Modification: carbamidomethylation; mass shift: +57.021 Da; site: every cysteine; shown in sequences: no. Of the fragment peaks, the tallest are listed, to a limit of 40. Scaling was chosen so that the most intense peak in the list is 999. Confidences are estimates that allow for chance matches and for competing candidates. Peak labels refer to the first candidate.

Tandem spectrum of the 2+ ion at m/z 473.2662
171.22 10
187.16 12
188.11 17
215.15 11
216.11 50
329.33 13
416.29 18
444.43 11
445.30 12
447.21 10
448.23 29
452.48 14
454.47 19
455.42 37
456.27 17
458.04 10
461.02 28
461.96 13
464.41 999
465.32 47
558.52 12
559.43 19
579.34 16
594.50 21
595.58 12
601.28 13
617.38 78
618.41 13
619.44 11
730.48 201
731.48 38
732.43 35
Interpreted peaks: 617.38 [y5]; 730.48 [y6]; 216.11 [b2]; 464.41 [precursor-H2O^2]; 618.41 [y5 iso1]; 731.48 [y6 iso1]
Likeliest peptide: NTLDEILK (prob. 0.99)
Molecular formula: C41H72N10O15
Monoisotopic mass: 944.5179 Da
Intensity explained: 75%
Bonds covered: 2 of 7
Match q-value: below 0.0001
Precursor neutral mass: 944.518 Da

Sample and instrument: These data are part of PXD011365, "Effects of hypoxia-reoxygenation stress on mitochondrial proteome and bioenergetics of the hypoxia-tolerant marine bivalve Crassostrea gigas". This sample is of Magallana gigas origin. Conditions of this sample: material: gill mitochondria; extract: phosphoprotein-enriched mitochondrial proteins. Proteins were subjected to digestion with trypsin. Low-resolution MS/MS; allow 0.5 m/z on fragment masses.